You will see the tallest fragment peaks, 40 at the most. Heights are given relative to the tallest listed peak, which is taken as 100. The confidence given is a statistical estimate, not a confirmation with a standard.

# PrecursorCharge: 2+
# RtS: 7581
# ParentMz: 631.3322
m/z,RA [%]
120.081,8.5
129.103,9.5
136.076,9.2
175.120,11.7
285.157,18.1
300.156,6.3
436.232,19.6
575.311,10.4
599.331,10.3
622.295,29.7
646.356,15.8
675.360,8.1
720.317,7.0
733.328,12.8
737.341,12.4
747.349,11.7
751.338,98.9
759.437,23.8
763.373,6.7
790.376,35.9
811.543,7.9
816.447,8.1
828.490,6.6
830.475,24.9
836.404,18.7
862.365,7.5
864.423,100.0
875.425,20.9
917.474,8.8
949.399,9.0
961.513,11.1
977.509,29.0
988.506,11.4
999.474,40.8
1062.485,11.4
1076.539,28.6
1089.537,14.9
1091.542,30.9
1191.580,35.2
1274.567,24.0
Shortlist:
- GINLIEADNFR (near certain)
Modified residues: none
Molecular formula: C55H88N16O18
Share of listed intensity explained: 44%
Cleavages seen: 7 of 10
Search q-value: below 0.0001
Source protein: Trafficking protein particle complex subunit (BN1205_014850, A0A0F7UNC0)
Position in protein: 65-75
Fragment matches:
m/z 175.120: y1
m/z 436.232: y3
m/z 622.295: y5
m/z 751.338: y6
m/z 864.423: y7
m/z 977.509: y8
m/z 1091.542: y9
m/z 285.157: b3
m/z 733.328: y6-H2O
m/z 120.081: Imm-F

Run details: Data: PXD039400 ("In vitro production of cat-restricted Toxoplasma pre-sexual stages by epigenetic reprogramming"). Organisms in this study: Homo sapiens and Toxoplasma gondii RH. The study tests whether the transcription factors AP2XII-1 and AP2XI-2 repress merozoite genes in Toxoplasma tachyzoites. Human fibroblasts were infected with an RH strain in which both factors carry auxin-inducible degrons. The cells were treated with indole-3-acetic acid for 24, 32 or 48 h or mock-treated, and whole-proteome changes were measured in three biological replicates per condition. Experimental condition: strain: RH AP2XII-1 mAID / AP2XI-2 mAID; material: infected human foreskin fibroblast cells; genotype: AP2XII-1 and AP2XI-2 conditional double knockdown (auxin-inducible degron); treatment: indole-3-acetic acid (AP2 depletion); time: 48 h; medium: DMEM with 10% fetal bovine serum. Digested with trypsin. Note that the instrument was Q Exactive HF.